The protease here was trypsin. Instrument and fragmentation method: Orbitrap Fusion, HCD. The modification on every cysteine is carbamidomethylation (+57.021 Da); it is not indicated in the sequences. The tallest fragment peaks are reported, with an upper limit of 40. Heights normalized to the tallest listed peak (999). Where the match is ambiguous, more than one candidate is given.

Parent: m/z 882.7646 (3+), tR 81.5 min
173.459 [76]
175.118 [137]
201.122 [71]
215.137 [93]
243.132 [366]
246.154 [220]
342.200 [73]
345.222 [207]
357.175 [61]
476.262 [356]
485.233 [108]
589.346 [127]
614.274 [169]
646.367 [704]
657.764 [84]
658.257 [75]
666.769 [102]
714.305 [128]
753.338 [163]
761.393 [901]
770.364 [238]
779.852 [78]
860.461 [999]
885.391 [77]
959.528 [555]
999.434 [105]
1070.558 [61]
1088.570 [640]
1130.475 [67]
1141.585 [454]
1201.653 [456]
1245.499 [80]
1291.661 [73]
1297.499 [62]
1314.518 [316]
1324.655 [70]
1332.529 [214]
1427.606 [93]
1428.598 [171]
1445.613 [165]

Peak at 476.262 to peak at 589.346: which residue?
The gap amounts to 113.084; the matching residue is leucine or isoleucine (L/I) at residue mass 113.084.

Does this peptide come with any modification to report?
No, there is none to report.

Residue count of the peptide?
24 residues in total.

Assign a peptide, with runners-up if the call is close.
IENQEGVDNMDSILEVVDGIMVAR
Est. probability: 99%

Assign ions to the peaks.
y1 at 175.118, y2 at 246.154, y3 at 345.222, y4 at 476.262, y5 at 589.346, y6 at 646.367, y7 at 761.393, y8 at 860.461, y9 at 959.528, y10 at 1088.570, y11 at 1201.653, b2 at 243.132, b3 at 357.175, b4 at 485.233, b5 at 614.274, b7 at 770.364, b8 at 885.391, b9 at 999.434, b10 at 1130.475, b11 at 1245.499, b12 at 1332.529, b13 at 1445.613, y10-18 at 1070.558, b7-17 at 753.338, b12-18 at 1314.518, b13-18 at 1427.606, b13-17 at 1428.598, a2 at 215.137, int. SI at 201.122, int. LEV at 342.200